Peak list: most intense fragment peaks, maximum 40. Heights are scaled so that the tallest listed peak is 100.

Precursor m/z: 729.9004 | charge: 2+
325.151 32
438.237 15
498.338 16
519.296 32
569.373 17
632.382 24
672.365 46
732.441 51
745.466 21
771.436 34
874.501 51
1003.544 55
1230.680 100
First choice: EVGGLEELLLQMK - very strong
Mods: none
Chemical formula: C64H111N15O21S
Monoisotopic mass: 1457.7800 Da
Precursor mass error: +4.3 ppm
Matched intensity: 67%
Bond coverage: 6 of 12
Observed mass: 1457.786 Da
What each peak is: 1230.680 (y_11+), 1003.544 (y_8+), 874.501 (y_7+), 325.151 (b_4-H2O+), 519.296 (y_4+), 632.382 (y_5+), 745.466 (y_6+), 438.237 (b_5-H2O+)

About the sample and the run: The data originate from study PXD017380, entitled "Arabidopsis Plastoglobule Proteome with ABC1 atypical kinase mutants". Organism: Arabidopsis thaliana. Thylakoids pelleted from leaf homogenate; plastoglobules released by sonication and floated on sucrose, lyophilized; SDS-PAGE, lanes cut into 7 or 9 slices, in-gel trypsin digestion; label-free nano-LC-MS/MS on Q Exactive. Cleavage enzyme: trypsin. Data acquired on Q Exactive.